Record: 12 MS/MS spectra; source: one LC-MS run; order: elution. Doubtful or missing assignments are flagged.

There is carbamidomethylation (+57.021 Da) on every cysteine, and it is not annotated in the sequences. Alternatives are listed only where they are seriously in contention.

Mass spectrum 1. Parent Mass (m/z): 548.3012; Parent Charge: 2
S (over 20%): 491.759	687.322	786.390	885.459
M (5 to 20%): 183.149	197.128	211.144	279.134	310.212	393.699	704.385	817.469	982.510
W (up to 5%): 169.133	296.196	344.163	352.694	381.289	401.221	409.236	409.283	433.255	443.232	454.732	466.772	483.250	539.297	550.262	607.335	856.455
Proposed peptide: IPVVHRDPY
Chance of being right: 99%
Assignments: 169.13: PV-CO internal; 183.15: a2; 197.13: PV internal; 211.14: b2; 279.13: y2; 296.20: PVV internal; 310.21: b3; 344.16: y5(2+); 381.29: a4; 393.70: y6(2+); 409.24: b7(2+); 409.28: b4; 433.26: PVVH internal; 443.23: y7(2+); 483.25: y8-NH3(2+); 491.76: y8(2+); 539.30: precursor-H2O(2+); 550.26: y4; 687.32: y5; 704.39: PVVHRD internal; 786.39: y6; 817.47: b7; 885.46: y7; 982.51: y8

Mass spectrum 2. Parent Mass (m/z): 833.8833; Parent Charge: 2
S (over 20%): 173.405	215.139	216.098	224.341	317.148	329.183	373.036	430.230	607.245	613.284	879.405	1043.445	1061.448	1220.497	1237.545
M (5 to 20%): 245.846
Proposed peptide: SQLTPTCPTSTTNTAS
Chance of being right: 90%
Assignments: 215.14: LT internal; 216.10: b2; 317.15: TTN internal; 329.18: b3; 430.23: b4; 879.41: y9; 1237.55: y12

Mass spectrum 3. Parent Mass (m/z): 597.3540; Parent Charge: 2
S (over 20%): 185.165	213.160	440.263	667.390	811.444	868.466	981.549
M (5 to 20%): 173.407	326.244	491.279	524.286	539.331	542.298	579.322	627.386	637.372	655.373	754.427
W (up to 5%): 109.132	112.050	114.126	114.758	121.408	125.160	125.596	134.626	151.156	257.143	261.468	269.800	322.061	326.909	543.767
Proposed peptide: VLLGGSAGVPPAR
Chance of being right: 99%
Assignments: 185.17: a2; 213.16: b2; 326.24: b3; 440.26: y4; 491.28: y11(2+); 539.33: y5; 579.32: y6-NH3; 627.39: a8; 637.37: b8-H2O; 655.37: b8; 667.39: y7; 754.43: y8; 811.44: y9; 868.47: y10; 981.55: y11

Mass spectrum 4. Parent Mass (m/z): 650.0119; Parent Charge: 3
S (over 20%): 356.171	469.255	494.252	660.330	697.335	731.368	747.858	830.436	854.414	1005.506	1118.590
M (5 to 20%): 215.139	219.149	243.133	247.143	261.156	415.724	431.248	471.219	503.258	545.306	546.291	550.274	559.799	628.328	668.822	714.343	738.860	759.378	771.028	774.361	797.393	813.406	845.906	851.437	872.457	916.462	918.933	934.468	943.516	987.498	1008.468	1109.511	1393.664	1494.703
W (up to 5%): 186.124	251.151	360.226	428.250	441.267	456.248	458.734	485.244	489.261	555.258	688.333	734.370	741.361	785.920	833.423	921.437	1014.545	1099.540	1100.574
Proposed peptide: VFMKPETTALVANN(+0.98)AVNK
Chance of being right: 70%
Other candidates: VFMKPETTALVAN(+0.98)NAVNK (25%)
Same sequence; the site is what is uncertain.
Assignments, taking the likeliest candidate: 219.15: a2; 247.14: b2; 261.16: y2; 360.23: y3; 415.72: y8(2+); 456.25: KPET internal; 458.73: b8-H2O(2+); 494.25: b9-H2O(2+); 503.26: b9(2+); 546.29: y5; 559.80: b10(2+); 660.33: y6; 714.34: y7-NH3; 731.37: y7; 759.38: b14(2+); 785.92: y15(2+); 813.41: y8-NH3; 830.44: y8; 833.42: b7; 851.44: y16(2+); 916.46: b8-H2O; 934.47: b8; 943.52: y9; 987.50: b9-H2O; 1005.51: b9; 1014.55: y10; 1100.57: b10-H2O; 1118.59: b10

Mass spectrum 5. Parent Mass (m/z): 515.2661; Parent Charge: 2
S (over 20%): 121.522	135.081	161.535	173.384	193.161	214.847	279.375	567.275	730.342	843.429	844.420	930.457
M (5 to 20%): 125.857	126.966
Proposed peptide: VSLYTW(+31.99)TK
Chance of being right: 85%
Assignments: 567.28: y4; 730.34: y5; 843.43: y6; 930.46: y7

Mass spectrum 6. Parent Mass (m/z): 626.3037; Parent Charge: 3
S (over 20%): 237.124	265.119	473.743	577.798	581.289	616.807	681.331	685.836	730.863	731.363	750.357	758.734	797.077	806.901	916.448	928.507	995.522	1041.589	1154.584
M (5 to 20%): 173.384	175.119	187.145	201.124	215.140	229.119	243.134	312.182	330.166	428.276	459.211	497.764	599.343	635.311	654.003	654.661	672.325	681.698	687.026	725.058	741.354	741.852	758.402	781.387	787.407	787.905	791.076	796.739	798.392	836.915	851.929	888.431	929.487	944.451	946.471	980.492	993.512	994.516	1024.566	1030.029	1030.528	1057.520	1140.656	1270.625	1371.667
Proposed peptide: TYLQ(+0.98)TDPLYSDRFEK
Chance of being right: 99%
Assignments: 237.12: a2; 265.12: b2; 459.21: LQ(+0.98)TD internal; 577.80: y9(2+); 635.31: y10(2+); 685.84: y11(2+); 741.35: y12-H2O(2+); 741.85: y12-H2O(2+) 13C; 750.36: y12(2+); 781.39: y6; 798.39: y13-NH3(2+); 806.90: y13(2+); 888.43: y14(2+); 944.45: y7; 1154.58: y9

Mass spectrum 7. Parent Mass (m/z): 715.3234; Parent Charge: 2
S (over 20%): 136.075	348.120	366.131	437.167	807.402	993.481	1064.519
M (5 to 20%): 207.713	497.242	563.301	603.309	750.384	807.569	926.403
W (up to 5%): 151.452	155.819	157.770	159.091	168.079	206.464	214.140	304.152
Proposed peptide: DSYAWGFEELGR
Chance of being right: 90%
Assignments: 136.08: imm(Y); 159.09: imm(W); 348.12: b3-H2O; 366.13: b3; 437.17: b4; 497.24: y8(2+); 603.31: y5; 750.38: y6; 807.40: y7; 993.48: y8; 1064.52: y9

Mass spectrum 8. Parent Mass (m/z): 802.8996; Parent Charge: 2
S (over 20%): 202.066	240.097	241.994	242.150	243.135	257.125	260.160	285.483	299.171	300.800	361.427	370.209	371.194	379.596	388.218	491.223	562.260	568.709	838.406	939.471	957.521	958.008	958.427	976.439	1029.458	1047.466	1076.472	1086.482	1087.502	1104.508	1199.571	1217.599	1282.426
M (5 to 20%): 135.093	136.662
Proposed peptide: ASFNAADEGLAGIQQL
Chance of being right: 90%
Assignments: 242.15: y2-H2O; 243.14: y2-NH3; 257.13: QQ internal; 260.16: y2; 299.17: GIQ internal; 370.21: y3-H2O; 371.19: y3-NH3; 388.22: y3; 491.22: b5; 562.26: b6; 958.43: b10-H2O; 976.44: b10; 1029.46: b11-H2O; 1047.47: b11; 1086.48: b12-H2O; 1104.51: b12; 1199.57: b13-H2O; 1217.60: b13

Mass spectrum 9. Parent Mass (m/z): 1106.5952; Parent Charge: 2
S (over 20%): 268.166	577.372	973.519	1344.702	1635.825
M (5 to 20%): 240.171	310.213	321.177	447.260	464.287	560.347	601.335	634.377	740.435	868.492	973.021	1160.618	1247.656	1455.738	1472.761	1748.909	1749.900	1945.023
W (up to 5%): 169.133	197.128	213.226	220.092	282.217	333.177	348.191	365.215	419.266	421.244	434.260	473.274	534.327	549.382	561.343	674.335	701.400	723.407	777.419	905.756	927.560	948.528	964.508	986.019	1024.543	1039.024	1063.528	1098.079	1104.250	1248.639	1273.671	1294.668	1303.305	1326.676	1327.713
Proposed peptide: (+26.02)-QLPVIYQPSPDNSISLISSK
Chance of being right: 85%
Assignments: 169.13: PV-CO internal; 197.13: PV internal; 240.17: a2; 268.17: b2; 310.21: LPV internal; 321.18: y3; 348.19: b3-NH3; 365.22: b3; 434.26: y4; 447.26: b4-NH3; 464.29: b4; 473.27: PVIY internal; 560.35: b5-NH3; 577.37: b5; 601.34: PVIYQ internal; 634.38: y6; 723.41: b6-NH3; 740.44: b6; 868.49: b7; 948.53: y9; 964.51: y18-NH3(2+); 973.02: y18(2+); 973.52: y18(2+) 13C; 1098.08: precursor-NH3(2+); 1160.62: y11; 1247.66: y12; 1344.70: y13; 1455.74: y14-NH3; 1472.76: y14; 1635.83: y15; 1748.91: y16; 1749.90: y16 13C; 1945.02: y18

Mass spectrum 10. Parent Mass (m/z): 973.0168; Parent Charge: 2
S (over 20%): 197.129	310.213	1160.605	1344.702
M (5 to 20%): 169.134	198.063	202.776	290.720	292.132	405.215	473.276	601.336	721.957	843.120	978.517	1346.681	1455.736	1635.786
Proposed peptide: PVIYQPSPDNSISLISSK
Chance of being right: 90%
Assignments: 169.13: a2; 197.13: b2; 292.13: YQ internal; 310.21: b3; 405.22: IYQ internal; 473.28: b4; 601.34: b5; 1344.70: y13; 1455.74: y14-NH3

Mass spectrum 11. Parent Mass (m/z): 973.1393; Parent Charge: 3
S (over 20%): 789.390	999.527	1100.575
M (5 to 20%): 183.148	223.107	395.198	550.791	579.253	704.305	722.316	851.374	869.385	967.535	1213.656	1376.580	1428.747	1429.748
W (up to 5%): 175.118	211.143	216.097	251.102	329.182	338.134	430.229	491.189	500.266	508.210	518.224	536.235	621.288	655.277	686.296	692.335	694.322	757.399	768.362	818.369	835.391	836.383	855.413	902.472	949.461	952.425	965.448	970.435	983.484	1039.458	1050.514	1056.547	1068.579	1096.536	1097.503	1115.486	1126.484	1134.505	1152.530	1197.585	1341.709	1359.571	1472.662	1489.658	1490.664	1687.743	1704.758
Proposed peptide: SYSPTWFTYNELSQITPLPIAW(+31.99)DR
Chance of being right: 90%
Assignments: 175.12: y1; 183.15: PL-CO internal; 211.14: PL internal; 216.10: SQ internal; 223.11: a2; 251.10: b2; 329.18: LSQ internal; 338.13: b3; 395.20: y6(2+); 430.23: SQIT internal; 491.19: y3-NH3; 500.27: y8(2+); 508.21: y3; 518.22: b5-H2O; 536.24: b5; 550.79: y9(2+); 579.25: y4; 692.34: y5; 694.32: a6; 704.31: b6-H2O; 722.32: b6; 789.39: y6; 851.37: b7-H2O; 869.39: b7; 902.47: y7; 952.43: b8-H2O; 970.44: b8; 999.53: y8; 1100.58: y9; 1115.49: b9-H2O; 1213.66: y10; 1341.71: y11; 1359.57: b11-NH3; 1376.58: b11; 1428.75: y12; 1429.75: y12 13C; 1489.66: b12; 1490.66: b12 13C; 1687.74: b14-NH3; 1704.76: b14

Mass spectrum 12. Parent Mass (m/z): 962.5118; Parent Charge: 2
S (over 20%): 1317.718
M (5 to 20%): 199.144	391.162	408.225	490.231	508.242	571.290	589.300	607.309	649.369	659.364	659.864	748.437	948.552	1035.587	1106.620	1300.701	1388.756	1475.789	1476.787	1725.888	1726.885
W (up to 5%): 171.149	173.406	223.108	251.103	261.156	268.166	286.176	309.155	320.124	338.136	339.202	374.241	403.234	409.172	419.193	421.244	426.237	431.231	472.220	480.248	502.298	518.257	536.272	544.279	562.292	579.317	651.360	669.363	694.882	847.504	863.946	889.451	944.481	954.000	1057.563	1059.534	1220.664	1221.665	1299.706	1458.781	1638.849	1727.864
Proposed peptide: VVSYSAPNASTVVFQLNK
Chance of being right: 99%
Assignments: 171.15: a2; 199.14: b2; 223.11: SY-CO internal; 251.10: SY internal; 261.16: y2; 268.17: b3-H2O; 286.18: b3; 320.12: SYS-H2O internal; 338.14: SYS internal; 374.24: y3; 409.17: SYSA internal; 419.19: YSAP internal; 431.23: b4-H2O; 502.30: y4; 518.26: b5-H2O; 536.27: b5; 579.32: a6; 589.30: b6-H2O; 607.31: b6; 649.37: y5; 659.36: y12(2+); 659.86: y12(2+) 13C; 694.88: y13(2+); 748.44: y6; 847.50: y7; 889.45: b9; 948.55: y8; 954.00: precursor-NH3(2+); 1035.59: y9; 1106.62: y10; 1220.66: y11; 1221.67: y11 13C; 1299.71: y12-H2O; 1300.70: y12-NH3; 1317.72: y12; 1388.76: y13; 1475.79: y14; 1476.79: y14 13C; 1638.85: y15; 1725.89: y16; 1726.89: y16 13C

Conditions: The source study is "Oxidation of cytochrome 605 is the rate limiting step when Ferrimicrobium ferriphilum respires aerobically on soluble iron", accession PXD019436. The sample analysed here came from Ferrimicrobium acidiphilum DSM 19497. Sample conditions: strain: DSM 19497; material: cells. The peptides result from digestion with trypsin. MS/MS on Orbitrap Fusion, fragmentation by HCD.